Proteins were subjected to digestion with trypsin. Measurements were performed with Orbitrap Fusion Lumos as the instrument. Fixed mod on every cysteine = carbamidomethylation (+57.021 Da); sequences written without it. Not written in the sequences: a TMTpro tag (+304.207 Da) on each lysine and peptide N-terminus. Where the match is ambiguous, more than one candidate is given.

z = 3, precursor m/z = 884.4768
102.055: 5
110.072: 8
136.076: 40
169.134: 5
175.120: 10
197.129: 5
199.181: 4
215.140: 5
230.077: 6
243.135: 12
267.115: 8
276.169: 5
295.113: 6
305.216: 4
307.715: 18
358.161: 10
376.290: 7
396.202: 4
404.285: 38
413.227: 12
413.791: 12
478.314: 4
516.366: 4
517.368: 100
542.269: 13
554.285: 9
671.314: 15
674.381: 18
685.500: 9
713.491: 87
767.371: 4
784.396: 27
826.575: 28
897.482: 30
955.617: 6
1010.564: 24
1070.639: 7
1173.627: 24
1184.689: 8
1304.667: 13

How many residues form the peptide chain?
Residues: 19.

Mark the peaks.
m/z 102.06: E immonium
m/z 110.07: H immonium
m/z 136.08: Y immonium
m/z 169.13: PV-CO internal
m/z 175.12: y1
m/z 197.13: PV internal
m/z 215.14: LE-CO internal
m/z 230.08: DN internal
m/z 243.14: LE internal
m/z 267.12: YM-CO internal
m/z 276.17: y2
m/z 295.11: YM internal
m/z 305.22: whole tag
m/z 358.16: LED internal
m/z 376.29: a1
m/z 396.20: y3-NH3
m/z 404.29: b1
m/z 413.23: y3
m/z 517.37: b2
m/z 542.27: y4
m/z 554.29: PVLED internal
m/z 671.31: y5
m/z 685.50: a4
m/z 713.49: b4
m/z 767.37: y6-NH3
m/z 784.40: y6
m/z 826.58: b5
m/z 897.48: y7
m/z 955.62: b6
m/z 1010.56: y8
m/z 1070.64: b7
m/z 1173.63: y9
m/z 1184.69: b8
m/z 1304.67: y10

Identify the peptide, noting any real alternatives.
VIPVLEDNYMYLIIEEHTR
Posterior probability: 99%
Also possible: none close

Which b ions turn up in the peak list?
b1, b2, b4, b5, b6, b7 and b8.

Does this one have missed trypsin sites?
The peptide contains none.

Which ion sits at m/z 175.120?
The peak at m/z 175.120 comes from y1, that is, the last residue (R), charge 1+.